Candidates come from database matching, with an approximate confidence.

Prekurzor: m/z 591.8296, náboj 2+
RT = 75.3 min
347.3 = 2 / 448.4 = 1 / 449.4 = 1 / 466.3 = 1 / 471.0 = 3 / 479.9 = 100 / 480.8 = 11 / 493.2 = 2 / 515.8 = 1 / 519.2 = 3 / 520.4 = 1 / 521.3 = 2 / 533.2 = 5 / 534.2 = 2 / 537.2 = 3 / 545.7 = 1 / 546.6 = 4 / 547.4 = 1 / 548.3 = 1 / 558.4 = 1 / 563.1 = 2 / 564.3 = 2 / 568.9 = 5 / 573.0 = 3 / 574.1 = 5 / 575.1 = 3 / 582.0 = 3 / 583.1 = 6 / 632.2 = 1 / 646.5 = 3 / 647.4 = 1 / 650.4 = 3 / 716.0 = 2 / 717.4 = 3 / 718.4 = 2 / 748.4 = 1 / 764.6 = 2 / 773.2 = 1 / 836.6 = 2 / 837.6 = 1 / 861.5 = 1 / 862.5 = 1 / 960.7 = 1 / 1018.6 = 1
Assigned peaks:
y3 347.3
y4 533.2
y5 646.5
y6 717.4
y9^2 479.9
b6 537.2
b7 650.4
b8 836.6
b6-18 519.2
precursor-18^2 583.1
y4 M+1 534.2
y5 M+1 647.4
y6 M+1 718.4
b8 M+1 837.6
Candidate sequences: {"[Gln->pyro-Glu]-QLPGSAIWSIK": "near certain, 99%"}
Modifications: cyclisation to pyroglutamate on the N-terminus
Calculated monoisotopic mass: 1181.6445 Da
Precursor error: +0.2 ppm
From protein: Histone-lysine N-methyltransferase 2C (KMT2C, Q8NEZ4)
Position in protein: 873-883
Residues the ladder does not order: Q1-L2, P3-S5, S9-K11

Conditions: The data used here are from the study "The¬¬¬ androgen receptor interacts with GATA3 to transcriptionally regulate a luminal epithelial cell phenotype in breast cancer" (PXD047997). Sample organism: Homo sapiens. Conditions of this sample: material: breast cancer cell line chromatin; extract: chromatin immunoprecipitation (RIME). The protease here was trypsin. Acquisition: CID on LTQ Orbitrap Velos. Fragments were measured at unit resolution, so match them within 0.5 m/z.